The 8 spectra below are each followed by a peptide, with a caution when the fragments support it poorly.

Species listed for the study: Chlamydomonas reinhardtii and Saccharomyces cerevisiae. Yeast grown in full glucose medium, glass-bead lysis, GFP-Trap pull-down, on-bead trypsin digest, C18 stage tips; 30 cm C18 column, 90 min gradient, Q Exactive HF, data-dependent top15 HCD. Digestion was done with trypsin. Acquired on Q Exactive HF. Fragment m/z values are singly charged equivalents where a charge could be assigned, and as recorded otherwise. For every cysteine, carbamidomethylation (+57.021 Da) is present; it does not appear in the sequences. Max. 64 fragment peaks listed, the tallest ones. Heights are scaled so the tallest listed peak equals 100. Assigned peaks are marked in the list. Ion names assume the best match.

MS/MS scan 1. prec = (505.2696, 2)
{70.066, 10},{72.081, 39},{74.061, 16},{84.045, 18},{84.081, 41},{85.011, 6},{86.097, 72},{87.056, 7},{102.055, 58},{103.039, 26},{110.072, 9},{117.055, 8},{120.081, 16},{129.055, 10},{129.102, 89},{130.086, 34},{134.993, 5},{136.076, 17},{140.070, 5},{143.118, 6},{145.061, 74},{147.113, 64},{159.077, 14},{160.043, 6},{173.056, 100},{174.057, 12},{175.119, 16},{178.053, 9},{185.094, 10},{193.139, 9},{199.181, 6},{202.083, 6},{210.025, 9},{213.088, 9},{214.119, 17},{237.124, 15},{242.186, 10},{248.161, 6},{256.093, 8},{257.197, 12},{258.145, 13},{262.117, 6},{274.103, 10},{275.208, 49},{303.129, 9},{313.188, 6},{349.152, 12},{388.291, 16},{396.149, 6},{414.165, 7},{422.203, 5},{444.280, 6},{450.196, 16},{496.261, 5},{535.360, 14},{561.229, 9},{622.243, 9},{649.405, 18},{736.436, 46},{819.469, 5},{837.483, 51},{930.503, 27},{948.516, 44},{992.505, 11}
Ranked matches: no peptide assigned

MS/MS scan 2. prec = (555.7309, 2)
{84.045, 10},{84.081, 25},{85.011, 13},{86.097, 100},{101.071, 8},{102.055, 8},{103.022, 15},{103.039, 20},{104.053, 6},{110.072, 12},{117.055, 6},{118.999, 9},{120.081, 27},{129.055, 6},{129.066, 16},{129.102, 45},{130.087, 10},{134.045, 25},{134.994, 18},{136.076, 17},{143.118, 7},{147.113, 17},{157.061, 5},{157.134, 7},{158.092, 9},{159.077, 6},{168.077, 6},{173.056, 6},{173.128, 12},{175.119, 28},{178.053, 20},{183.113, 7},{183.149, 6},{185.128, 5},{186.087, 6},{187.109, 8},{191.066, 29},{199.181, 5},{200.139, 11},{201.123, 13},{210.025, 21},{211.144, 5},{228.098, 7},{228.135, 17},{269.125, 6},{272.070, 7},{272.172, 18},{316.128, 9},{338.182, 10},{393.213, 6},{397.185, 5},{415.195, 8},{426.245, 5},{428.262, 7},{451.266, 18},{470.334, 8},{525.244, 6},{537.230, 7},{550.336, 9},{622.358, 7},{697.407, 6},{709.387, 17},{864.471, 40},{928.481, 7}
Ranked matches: no reliable match

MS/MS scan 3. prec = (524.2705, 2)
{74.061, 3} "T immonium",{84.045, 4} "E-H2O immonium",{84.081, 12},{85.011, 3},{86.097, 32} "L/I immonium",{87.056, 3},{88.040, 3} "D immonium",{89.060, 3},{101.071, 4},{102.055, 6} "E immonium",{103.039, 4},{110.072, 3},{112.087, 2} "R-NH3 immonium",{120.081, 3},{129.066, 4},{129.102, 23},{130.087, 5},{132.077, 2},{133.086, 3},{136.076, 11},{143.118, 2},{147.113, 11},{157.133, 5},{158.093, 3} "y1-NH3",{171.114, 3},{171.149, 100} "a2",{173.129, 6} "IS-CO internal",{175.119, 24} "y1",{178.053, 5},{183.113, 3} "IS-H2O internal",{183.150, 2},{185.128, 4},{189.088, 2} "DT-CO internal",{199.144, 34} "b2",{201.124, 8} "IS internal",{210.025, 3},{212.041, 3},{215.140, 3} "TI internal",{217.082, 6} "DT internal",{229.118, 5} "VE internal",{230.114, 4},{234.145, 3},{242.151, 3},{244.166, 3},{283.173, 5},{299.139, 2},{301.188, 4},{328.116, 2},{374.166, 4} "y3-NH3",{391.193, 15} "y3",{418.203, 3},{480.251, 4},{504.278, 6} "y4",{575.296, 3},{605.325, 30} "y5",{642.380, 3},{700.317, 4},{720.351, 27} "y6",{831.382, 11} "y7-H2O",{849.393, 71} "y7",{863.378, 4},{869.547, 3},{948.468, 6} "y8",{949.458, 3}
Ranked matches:
1. VVEDTISER (99%)
Precursor error: +1.9 ppm; Bond coverage: 7 of 8

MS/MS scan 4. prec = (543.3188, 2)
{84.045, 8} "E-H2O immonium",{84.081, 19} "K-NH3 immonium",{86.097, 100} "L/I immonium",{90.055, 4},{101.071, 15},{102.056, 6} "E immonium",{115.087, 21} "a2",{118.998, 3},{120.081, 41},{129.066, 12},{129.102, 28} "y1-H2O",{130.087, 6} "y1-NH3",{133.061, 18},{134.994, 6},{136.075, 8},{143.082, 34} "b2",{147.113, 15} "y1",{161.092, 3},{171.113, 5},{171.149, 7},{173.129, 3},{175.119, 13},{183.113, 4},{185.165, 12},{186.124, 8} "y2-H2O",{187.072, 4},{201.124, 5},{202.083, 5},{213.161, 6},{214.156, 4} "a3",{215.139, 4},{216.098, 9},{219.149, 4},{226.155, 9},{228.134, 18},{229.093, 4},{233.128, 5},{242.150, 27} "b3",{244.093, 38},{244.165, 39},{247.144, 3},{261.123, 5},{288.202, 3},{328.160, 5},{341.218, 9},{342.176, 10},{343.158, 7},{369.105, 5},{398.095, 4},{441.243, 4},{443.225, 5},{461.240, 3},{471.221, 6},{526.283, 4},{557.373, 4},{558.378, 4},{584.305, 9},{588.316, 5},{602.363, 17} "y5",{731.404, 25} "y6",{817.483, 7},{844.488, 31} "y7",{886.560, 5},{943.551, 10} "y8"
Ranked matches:
1. AAVLERLEGK (80%)

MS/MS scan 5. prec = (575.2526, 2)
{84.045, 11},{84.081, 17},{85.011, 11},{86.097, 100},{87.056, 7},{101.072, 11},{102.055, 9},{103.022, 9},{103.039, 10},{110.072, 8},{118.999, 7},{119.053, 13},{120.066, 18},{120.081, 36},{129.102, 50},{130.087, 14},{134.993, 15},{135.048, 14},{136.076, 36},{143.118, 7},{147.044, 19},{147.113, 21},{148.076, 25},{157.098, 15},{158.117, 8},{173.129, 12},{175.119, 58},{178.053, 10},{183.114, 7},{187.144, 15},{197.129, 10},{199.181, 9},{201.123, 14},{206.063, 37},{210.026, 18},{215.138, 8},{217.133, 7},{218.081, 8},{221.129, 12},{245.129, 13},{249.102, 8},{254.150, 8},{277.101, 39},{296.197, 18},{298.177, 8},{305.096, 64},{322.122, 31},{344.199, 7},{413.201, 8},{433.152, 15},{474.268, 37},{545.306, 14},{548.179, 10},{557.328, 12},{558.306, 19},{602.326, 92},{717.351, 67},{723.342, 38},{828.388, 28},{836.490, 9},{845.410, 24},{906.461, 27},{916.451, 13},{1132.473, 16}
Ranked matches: no reliable match

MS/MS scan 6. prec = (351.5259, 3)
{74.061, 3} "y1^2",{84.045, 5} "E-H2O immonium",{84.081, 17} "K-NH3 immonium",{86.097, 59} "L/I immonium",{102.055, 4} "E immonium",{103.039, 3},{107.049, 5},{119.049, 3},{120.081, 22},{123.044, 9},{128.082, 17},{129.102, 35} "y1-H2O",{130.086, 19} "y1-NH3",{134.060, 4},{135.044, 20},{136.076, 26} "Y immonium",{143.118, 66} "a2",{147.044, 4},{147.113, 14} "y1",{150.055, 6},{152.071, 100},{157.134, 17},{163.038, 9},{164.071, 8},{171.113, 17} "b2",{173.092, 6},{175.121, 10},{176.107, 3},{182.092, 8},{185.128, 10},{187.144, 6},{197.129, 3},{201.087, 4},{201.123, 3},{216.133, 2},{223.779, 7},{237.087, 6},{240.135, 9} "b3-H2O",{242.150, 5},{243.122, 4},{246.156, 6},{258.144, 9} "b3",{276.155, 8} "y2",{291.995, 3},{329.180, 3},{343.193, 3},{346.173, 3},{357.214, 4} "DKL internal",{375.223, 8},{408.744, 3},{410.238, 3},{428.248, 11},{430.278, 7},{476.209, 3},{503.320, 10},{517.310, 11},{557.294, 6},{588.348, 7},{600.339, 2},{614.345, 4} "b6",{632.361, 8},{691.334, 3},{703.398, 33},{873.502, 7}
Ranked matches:
1. GLSDKLYEK (50%)

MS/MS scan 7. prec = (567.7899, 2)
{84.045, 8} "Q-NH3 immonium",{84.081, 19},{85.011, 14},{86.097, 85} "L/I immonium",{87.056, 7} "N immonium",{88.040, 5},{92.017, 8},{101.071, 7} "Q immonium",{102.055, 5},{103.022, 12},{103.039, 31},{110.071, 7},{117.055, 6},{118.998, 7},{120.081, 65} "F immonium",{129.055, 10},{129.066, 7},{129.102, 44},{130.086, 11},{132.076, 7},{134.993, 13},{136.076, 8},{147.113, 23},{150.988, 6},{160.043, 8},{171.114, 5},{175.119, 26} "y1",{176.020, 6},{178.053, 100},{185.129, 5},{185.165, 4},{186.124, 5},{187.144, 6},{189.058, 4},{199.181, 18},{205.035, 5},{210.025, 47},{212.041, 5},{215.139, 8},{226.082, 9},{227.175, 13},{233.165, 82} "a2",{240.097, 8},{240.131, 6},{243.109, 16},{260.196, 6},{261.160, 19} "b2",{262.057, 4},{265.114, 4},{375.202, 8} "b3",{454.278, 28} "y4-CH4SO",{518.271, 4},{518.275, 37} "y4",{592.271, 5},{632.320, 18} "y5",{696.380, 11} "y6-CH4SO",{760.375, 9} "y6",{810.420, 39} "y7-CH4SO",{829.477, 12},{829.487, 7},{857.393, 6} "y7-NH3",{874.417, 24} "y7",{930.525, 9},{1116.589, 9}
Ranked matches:
1. FINQNPVM[Oxidation]R (85%)
Precursor error: +0.1 ppm; Bond coverage: 5 of 8

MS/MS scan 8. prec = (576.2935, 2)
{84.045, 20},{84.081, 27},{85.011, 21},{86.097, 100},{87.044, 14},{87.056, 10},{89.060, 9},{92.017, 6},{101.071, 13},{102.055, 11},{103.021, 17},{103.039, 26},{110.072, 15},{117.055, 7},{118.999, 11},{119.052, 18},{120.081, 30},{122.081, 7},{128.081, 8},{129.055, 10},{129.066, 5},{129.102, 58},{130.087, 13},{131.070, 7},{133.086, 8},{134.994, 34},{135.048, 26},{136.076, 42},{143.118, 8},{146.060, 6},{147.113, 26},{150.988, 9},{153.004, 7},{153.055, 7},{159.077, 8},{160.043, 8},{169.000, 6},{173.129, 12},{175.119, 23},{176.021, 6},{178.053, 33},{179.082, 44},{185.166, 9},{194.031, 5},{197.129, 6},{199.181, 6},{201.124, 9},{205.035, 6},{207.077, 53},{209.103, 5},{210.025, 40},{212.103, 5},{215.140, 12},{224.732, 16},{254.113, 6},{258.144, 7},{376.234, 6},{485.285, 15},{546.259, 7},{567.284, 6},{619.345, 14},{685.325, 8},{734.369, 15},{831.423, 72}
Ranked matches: unassigned